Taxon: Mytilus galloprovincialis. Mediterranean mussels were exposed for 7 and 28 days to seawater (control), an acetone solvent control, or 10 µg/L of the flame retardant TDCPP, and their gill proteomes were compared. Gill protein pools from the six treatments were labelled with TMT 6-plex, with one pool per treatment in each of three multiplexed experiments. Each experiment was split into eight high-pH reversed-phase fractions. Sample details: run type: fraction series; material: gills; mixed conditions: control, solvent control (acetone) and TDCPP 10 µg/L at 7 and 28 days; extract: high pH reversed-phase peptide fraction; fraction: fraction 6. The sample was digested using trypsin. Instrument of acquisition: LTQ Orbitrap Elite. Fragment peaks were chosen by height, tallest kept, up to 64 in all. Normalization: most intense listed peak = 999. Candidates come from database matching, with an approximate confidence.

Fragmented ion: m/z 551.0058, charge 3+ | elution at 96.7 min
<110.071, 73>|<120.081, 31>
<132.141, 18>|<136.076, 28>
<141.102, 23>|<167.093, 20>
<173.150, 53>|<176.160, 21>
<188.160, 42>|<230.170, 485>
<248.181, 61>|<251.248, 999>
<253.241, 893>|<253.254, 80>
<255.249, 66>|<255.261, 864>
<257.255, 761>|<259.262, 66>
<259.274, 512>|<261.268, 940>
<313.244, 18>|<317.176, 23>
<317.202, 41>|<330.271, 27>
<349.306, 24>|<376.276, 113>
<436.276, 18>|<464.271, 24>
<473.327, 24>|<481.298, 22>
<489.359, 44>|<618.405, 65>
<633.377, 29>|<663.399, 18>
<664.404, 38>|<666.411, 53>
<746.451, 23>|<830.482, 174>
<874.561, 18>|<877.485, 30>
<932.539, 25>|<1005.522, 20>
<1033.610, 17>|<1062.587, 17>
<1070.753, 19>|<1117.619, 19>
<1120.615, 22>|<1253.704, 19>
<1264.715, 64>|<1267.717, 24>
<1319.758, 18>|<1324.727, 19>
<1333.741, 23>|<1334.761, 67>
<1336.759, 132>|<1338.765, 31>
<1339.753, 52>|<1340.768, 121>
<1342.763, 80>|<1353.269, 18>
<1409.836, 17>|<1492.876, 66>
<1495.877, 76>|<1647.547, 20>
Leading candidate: (tmt)-SFK(tmt)PDELK(tmt) (0.90)
Mods: a TMT 6/10/11-plex tag on the N-terminus, a TMT 6/10/11-plex tag on K3 and a TMT 6/10/11-plex tag on K8 | Precursor mass error: -0.3 ppm | Explained intensity: 13% | Backbone bonds with an ion: 6 of 7 | Protein match: Uncharacterized protein (MGAL_10B045587, A0A8B6D2K8) | Residues: 199-206 | Measured neutral mass: 1649.996 Da | Stretches of unproven order: P4-D5
Annotated peaks: 120.081: immonium F | 230.170: whole tag | 317.202: b1 | 376.276: y1 | 436.276: a2 | 464.271: b2 | 489.359: y2 | 618.405: y3 | 830.482: y5 | 1033.610: b5